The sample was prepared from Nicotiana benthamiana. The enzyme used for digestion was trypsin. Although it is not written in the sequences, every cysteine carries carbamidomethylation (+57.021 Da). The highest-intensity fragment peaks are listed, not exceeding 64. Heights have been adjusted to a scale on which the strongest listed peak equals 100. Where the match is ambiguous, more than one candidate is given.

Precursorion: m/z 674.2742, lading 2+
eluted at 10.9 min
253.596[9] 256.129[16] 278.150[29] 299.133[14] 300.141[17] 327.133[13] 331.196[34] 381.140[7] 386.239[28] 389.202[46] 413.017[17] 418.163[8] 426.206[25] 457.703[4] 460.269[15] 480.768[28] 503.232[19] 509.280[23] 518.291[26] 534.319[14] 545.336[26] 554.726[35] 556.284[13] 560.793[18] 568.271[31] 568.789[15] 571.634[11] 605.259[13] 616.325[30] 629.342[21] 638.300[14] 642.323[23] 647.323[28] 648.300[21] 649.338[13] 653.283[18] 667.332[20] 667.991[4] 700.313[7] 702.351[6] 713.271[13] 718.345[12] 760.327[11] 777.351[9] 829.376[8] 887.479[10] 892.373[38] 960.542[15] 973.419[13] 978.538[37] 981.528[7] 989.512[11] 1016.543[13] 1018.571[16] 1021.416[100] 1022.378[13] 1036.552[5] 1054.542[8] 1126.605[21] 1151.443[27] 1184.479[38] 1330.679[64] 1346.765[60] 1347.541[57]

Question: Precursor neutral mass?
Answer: In daltons, 1346.534, from (m/z − 1.00728) × 2.

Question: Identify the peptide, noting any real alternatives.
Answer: YYEDEDTPGMK
ID confidence: secure, 99%

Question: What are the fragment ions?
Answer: 278.15: y2, 648.30: y6, 777.35: y7, 892.37: y8, 1021.42: y9, 1184.48: y10, 327.13: b2, 760.33: y7-NH3, 1347.54: precursor

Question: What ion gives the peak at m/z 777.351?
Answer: The peak at m/z 777.351 belongs to y7, i.e. the last 7 residues (EDTPGMK), charge 1+.

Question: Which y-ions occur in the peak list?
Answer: y2, y6, y7, y8, y9 and y10.

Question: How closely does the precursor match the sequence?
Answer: The calculated value is m/z 674.2741, and the resulting error is +0.1 ppm.

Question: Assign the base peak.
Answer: The ion at m/z 1021.416 is y9, corresponding to the last 9 residues (EDEDTPGMK), charge 1+.